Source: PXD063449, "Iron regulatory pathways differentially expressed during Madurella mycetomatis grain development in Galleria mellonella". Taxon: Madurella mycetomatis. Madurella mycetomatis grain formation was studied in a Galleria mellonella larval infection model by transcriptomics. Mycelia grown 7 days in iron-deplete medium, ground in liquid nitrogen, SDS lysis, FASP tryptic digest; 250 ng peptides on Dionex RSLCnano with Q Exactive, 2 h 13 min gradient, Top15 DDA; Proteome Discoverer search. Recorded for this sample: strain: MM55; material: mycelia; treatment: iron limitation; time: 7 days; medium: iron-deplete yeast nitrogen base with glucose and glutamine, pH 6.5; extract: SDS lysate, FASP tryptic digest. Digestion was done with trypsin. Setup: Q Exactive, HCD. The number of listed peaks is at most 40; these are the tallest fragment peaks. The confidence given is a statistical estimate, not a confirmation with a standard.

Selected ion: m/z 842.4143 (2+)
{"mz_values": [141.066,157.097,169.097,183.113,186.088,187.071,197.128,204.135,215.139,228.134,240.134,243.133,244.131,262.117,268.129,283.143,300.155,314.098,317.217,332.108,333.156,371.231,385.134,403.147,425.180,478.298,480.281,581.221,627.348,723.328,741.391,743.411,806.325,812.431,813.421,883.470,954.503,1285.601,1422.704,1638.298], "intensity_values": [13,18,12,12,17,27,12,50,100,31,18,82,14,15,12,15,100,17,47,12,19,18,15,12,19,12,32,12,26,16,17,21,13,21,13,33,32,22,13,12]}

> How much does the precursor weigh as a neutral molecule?
1682.814 Da; that is (m/z − 1.00728) times 2.

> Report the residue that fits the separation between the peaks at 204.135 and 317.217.
With a residue mass of 113.084, leucine or isoleucine (L/I) matches the gap of 113.082.

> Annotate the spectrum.
int GV (157.097), int AN (186.088), int EG (187.071), y2 (204.135), a2 (215.139), b2 (243.133), int TAA (244.131), int NF (262.117), b3 (300.155), int DDT-18 (314.098), y3 (317.217), int DDT (332.108), int ANF (333.156), int DDTA (403.147), int NFY (425.180), y4 (480.281), y5 (627.348), y6 (741.391), y7 (812.431), y8 (883.470), y9 (954.503), y12 (1285.601)

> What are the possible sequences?
1. IEGVDDTAAANFYLGK - very strong

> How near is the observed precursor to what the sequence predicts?
Calc. m/z 842.4149, error -0.7 ppm.

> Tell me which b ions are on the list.
b2 and b3.

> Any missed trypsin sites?
No site was missed.